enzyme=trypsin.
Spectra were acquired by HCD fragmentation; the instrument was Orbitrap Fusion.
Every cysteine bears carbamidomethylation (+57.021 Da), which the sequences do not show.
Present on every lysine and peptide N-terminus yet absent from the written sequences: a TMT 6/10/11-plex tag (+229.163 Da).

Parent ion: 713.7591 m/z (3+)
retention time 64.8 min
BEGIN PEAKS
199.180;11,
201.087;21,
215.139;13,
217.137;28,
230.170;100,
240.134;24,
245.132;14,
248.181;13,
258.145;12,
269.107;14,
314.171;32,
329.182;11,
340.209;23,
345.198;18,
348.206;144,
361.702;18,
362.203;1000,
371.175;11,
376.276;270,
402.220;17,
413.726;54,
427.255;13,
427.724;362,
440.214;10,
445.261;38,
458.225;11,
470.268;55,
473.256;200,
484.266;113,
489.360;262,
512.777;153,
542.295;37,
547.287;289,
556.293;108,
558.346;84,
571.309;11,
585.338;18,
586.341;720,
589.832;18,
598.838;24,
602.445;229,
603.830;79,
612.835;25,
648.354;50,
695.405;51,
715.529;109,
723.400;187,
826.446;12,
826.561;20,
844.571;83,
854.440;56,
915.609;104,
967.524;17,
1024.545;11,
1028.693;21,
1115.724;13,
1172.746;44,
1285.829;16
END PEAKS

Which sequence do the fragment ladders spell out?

The precursor sits at m/z 713.7591 with charge 3+, so the neutral mass is 2138.255 Da.

y series, C-terminal residue first, counted from water plus a proton (19.018):
y1 376.276: +357.258 = K(+229.16)
y2 489.360: +113.084 = L/I
y3 602.445: +113.085 = L/I
y4 715.529: +113.084 = L/I
y5 844.571: +129.042 = E
y6 915.609: +71.038 = A
y7 1028.693: +113.084 = L/I
y8 1115.724: +87.031 = S
y9 1172.746: +57.022 = G
y10 1285.829: +113.083 = L/I
MH+ - last y ion: 853.43 = an unresolved gap

Stepping through the b ions from the N-terminus, beginning from a proton (1.007):
b1 345.198: +344.191 = D with the terminal +229.16
b2 402.220: +57.022 = G
b3 473.256: +71.036 = A
b4 586.341: +113.085 = L/I
b5 723.400: +137.059 = H
b6 854.440: +131.040 = M
b7 967.524: +113.084 = L/I
b8 1024.545: +57.021 = G

Calculated mass 2138.254 Da; matched peptide DGALHMIGSLAEILLK. Note that the steps do not separate L from I.

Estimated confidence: near certain
Peaks accounted for: 376.276 (y1) | 489.360 (y2) | 602.445 (y3) | 715.529 (y4) | 844.571 (y5) | 915.609 (y6) | 1028.693 (y7) | 1115.724 (y8) | 1172.746 (y9) | 1285.829 (y10) | 345.198 (b1) | 402.220 (b2) | 473.256 (b3) | 586.341 (b4) | 723.400 (b5) | 362.203 (b5²⁺) | 854.440 (b6) | 427.724 (b6²⁺) | 967.524 (b7) | 484.266 (b7²⁺) | 1024.545 (b8) | 512.777 (b8²⁺) | 556.293 (b9²⁺) | 612.835 (b10²⁺) | 648.354 (b11²⁺) | 826.561 (y5-H2O) | 547.287 (b9-H2O²⁺) | 603.830 (b10-H2O²⁺) | 445.261 (a3) | 558.346 (a4) | 695.405 (a5) | 826.446 (a6) | 201.087 (internal AE) | 217.137 (internal MI-CO) | 240.134 (internal IGS-H2O) | 245.132 (internal MI) | 258.145 (internal IGS) | 269.107 (internal HM) | 314.171 (internal LAE) | 329.182 (internal GSLA) | 427.255 (internal LAEI) | 230.170 (whole tag)